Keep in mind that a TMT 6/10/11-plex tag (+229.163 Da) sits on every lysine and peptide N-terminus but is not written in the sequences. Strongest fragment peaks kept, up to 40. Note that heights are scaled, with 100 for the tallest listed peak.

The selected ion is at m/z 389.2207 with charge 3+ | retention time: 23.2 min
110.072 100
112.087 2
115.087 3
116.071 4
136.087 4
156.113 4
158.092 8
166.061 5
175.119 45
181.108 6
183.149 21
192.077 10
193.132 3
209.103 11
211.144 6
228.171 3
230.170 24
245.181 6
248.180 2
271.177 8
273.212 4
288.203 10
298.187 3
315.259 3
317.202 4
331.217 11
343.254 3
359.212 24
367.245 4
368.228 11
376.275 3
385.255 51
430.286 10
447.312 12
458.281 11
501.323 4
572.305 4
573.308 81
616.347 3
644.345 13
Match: EVDAHPIR, high
Formula: C48[13C]4H85N14[15N]O15 | Calculated mass: 1164.6454 Da | Bonds covered: 7 of 7 | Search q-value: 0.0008 | Order not fixed by the main ion series: none
Peak assignments:
* 110.07 = H immonium
* 112.09 = R-NH3 immonium
* 158.09 = y_1-NH3
* 175.12 = y_1
* 181.11 = internal-AH-CO
* 183.15 = internal-PI-CO
* 193.13 = y_3^2
* 209.10 = internal-AH
* 211.14 = internal-PI
* 230.17 = whole tag
* 271.18 = y_2-NH3
* 288.20 = y_2
* 331.22 = a_1
* 359.21 = b_1
* 367.25 = y_3-H2O
* 368.23 = y_3-NH3
* 385.26 = y_3
* 430.29 = a_2
* 458.28 = b_2
* 573.31 = b_3
* 616.35 = a_4
* 644.35 = b_4

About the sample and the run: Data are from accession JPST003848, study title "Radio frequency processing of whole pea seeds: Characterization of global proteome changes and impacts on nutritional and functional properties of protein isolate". Origin (species): Lathyrus oleraceus subsp. oleraceus. The sample: material: seed protein isolate. Protease: trypsin. Instrument: Q Exactive; fragmentation: HCD.